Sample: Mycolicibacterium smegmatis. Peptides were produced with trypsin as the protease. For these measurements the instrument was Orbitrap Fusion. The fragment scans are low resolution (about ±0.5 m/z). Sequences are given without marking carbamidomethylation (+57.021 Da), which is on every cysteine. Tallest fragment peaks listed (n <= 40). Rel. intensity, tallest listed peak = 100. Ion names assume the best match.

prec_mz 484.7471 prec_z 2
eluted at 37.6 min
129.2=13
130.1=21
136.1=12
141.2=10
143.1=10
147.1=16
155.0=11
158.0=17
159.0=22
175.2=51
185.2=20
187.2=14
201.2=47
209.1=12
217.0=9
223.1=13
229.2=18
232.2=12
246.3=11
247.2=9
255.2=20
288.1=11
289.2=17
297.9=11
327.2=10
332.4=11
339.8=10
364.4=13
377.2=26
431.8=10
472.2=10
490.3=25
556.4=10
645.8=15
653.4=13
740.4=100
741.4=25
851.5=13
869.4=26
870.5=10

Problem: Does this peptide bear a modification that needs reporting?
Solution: No, there is none to report.

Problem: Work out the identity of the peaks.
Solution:
740.4 y6
175.2 y1
201.2 a2
869.4 y7
377.2 y3
490.3 y4
741.4 y6 M+1
229.2 b2
653.4 y5
136.1 immonium Y
288.1 a3 or y2-H2O
870.5 y7 M+1
327.2 y5^2+

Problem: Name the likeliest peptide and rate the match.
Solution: VESYIAMR
Confidence in the match: confident, 99%
Close rivals: none close